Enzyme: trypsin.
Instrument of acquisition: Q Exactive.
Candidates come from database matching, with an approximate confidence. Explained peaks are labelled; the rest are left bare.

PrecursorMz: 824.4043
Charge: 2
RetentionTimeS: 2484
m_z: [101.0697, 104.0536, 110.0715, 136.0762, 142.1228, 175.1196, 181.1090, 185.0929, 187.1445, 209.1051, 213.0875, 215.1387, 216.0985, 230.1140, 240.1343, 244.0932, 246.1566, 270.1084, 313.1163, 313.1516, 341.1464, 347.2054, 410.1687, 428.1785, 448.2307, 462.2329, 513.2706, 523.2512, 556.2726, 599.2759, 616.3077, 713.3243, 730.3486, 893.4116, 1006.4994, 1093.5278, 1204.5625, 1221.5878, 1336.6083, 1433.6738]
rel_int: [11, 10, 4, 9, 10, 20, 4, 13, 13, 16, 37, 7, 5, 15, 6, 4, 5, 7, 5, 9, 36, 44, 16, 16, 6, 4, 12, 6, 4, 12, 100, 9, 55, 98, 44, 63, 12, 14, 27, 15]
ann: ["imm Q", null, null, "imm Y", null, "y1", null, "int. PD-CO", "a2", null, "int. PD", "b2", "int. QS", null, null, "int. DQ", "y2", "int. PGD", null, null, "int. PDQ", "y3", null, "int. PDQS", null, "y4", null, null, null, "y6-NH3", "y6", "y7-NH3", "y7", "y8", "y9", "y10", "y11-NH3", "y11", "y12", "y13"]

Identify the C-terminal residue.
It is arginine (R).

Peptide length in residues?
Residues: 15.

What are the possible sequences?
LTPDQSLYNPGDTAR
Confidence: confident

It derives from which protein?
Alpha-2-macroglobulin domain-containing protein (HMPREF9195_01660, A0AA87NR55, Treponema medium), residues 1075 to 1089.

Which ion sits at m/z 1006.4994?
The peak at m/z 1006.4994 is the ion y9, which here means the last 9 residues (LYNPGDTAR), charge 1+.

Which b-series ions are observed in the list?
b2.